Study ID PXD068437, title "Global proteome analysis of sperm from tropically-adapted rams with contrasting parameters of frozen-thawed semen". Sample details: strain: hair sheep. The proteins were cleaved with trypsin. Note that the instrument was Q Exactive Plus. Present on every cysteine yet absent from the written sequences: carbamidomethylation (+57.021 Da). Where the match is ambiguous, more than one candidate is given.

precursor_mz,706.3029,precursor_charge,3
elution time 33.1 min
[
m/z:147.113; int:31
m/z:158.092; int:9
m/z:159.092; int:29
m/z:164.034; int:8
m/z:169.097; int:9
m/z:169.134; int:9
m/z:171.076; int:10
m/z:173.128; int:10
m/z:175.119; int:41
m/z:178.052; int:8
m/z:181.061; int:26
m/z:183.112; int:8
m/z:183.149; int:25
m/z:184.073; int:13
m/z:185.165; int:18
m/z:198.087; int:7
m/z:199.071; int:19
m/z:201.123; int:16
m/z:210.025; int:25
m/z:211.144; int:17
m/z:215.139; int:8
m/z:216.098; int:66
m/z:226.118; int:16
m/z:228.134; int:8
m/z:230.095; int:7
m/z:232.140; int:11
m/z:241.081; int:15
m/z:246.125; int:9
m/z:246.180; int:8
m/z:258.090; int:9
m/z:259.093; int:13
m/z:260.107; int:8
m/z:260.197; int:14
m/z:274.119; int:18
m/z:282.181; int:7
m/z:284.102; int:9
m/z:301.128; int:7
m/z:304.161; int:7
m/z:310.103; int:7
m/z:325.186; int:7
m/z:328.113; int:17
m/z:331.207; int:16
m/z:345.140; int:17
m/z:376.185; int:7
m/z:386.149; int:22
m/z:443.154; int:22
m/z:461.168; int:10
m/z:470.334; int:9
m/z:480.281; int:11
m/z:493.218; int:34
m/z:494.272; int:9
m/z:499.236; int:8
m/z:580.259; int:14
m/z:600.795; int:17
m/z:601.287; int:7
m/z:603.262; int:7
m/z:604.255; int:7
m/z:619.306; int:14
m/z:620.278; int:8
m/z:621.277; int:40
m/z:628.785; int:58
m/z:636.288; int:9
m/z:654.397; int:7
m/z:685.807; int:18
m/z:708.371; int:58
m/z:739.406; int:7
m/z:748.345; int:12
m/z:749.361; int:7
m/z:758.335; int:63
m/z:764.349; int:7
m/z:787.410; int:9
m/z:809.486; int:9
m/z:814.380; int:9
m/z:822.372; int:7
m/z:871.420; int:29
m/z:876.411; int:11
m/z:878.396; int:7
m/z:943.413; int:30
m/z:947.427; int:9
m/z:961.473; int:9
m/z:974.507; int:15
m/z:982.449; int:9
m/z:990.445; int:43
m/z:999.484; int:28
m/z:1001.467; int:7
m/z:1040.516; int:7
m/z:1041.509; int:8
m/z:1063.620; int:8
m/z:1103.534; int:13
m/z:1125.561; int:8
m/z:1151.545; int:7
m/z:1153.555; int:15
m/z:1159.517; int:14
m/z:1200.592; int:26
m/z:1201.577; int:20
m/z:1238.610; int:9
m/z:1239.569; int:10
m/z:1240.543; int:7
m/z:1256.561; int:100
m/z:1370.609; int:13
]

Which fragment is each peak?
175.119 → y1
493.218 → y4
621.277 → y5
758.335 → y6
871.420 → y7
999.484 → y8
1159.517 → y9
580.259 → y9²⁺
1256.561 → y10
628.785 → y10²⁺
1370.609 → y11
685.807 → y11²⁺
216.098 → b2
345.140 → b3
158.092 → y1-NH3
603.262 → y5-H2O
604.255 → y5-NH3
982.449 → y8-NH3
620.278 → y10-NH3²⁺
198.087 → b2-H2O
199.071 → b2-NH3
328.113 → b3-NH3
230.095 → internal-PC-CO
241.081 → internal-EE-H2O
246.125 → internal-SW-CO
258.090 → internal-PC
259.093 → internal-EE
274.119 → internal-SW
301.128 → internal-WN
386.149 → internal-PCQ
499.236 → internal-PCQL
636.288 → internal-PCQLH
764.349 → internal-PCQLHQ
159.092 → immonium W

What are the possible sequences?
SQEESWNPCQLHQGTCR
Confidence in the match: firm, 99%
Alternative assignments: none

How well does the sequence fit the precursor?
The calculated m/z equals 706.3023; accordingly, the error equals +0.8 ppm.

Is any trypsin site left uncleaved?
Count: 0.

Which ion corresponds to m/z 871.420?
m/z 871.420 is labelled y7, which refers to the last 7 residues (LHQGTCR), charge 1+.